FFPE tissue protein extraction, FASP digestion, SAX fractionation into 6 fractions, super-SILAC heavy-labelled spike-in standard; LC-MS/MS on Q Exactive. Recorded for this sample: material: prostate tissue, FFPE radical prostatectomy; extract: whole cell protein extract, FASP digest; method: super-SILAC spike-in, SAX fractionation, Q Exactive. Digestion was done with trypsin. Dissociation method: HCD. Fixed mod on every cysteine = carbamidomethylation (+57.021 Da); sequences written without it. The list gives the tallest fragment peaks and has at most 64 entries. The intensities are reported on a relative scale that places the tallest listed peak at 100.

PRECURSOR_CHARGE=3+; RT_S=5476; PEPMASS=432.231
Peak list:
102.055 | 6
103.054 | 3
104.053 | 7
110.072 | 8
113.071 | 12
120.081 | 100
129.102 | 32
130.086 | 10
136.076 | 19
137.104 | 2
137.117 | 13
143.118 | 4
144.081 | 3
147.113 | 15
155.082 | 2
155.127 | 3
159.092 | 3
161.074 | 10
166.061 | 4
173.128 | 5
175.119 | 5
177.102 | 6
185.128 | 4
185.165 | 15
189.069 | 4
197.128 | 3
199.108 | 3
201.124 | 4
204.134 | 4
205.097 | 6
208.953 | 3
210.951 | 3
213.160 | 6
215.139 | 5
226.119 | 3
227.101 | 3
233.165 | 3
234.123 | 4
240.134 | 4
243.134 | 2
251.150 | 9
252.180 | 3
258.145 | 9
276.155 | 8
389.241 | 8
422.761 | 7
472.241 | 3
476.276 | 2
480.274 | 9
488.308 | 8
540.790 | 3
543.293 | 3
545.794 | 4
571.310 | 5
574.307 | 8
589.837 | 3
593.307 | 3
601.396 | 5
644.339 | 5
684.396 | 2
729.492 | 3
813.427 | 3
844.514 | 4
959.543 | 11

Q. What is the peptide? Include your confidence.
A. FGMN[Deamidated]DKIVIEK 0.99

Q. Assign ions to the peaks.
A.
- y1, 147.113
- y2, 276.155
- y3, 389.241
- y4, 488.308
- y5, 601.396
- y6, 729.492
- y7, 844.514
- y7^2+, 422.761
- y8, 959.543
- y8^2+, 480.274
- y9^2+, 545.794
- y10^2+, 574.307
- b2, 205.097
- y1-H2O, 129.102
- y1-NH3, 130.086
- y2-H2O, 258.145
- a2, 177.102
- internal GM-CO, 161.074
- internal IV-CO, 185.165
- internal GM, 189.069
- internal IV, 213.160
- internal IE-CO, 215.139
- internal IE, 243.134
- internal N[Deamidated]DKI, 472.241
- Imm-E, 102.055
- Imm-M, 104.053
- Imm-F, 120.081

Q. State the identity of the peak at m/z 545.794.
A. It is y9^2+ at m/z 545.794: the last 9 residues (MNDKIVIEK), charge 2+.

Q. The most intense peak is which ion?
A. The signal at m/z 120.081 is annotated Imm-F: the immonium ion of phenylalanine.